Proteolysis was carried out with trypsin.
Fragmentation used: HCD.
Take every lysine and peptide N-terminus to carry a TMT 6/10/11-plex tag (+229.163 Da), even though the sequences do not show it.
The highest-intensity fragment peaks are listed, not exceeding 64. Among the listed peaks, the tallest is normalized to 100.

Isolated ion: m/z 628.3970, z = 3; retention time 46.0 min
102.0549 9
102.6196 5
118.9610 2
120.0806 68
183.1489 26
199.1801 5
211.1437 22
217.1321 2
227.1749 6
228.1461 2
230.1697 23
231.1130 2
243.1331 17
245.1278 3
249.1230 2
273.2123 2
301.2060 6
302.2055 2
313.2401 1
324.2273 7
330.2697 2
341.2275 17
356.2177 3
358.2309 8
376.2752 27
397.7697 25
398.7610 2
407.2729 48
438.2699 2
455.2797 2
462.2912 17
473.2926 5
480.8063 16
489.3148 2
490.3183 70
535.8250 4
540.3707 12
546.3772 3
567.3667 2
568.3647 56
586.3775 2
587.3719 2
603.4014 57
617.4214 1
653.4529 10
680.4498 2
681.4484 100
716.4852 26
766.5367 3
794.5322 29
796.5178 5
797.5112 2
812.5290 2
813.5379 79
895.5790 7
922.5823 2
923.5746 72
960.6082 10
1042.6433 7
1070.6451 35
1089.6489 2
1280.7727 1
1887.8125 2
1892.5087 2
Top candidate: AGPILLEFPLLNK
Est. probability: 90%
Mass error: -0.3 ppm
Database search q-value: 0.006
Neutral mass: 1882.169 Da
Termini: one end was not made by the enzyme
Stretches of unproven order: none
Fragment matches:
102.0549 9 Imm-E
102.6196 5 ?
118.9610 2 ?
120.0806 68 Imm-F
183.1489 26 int(PI-CO)
199.1801 5 int(IL-CO)
211.1437 22 int(PI)
217.1321 2 int(FP-CO)
227.1749 6 int(IL)
228.1461 2 ?
230.1697 23 tag ion
231.1130 2 ?
243.1331 17 int(LE)
245.1278 3 int(FP)
249.1230 2 ?
273.2123 2 a1
301.2060 6 b1
302.2055 2 y3++
313.2401 1 ?
324.2273 7 int(PIL)
330.2697 2 ?
341.2275 17 ?
356.2177 3 int(LLE)
358.2309 8 b2
376.2752 27 y1
397.7697 25 ?
398.7610 2 y5-NH3++
407.2729 48 y5++
438.2699 2 int(PLLN)
455.2797 2 b3
462.2912 17 ?
473.2926 5 y2-NH3
480.8063 16 y6++
489.3148 2 ?
490.3183 70 y2
535.8250 4 ?
540.3707 12 a4
546.3772 3 ?
567.3667 2 ?
568.3647 56 b4
586.3775 2 y3-NH3
587.3719 2 ?
603.4014 57 y3
617.4214 1 ?
653.4529 10 a5
680.4498 2 ?
681.4484 100 b5
716.4852 26 y4
766.5367 3 a6
794.5322 29 b6
796.5178 5 y5-NH3
797.5112 2 ?
812.5290 2 ?
813.5379 79 y5
895.5790 7 a7
922.5823 2 ?
923.5746 72 b7
960.6082 10 y6
1042.6433 7 a8
1070.6451 35 b8
1089.6489 2 y7
1280.7727 1 b10
1887.8125 2 ?
1892.5087 2 ?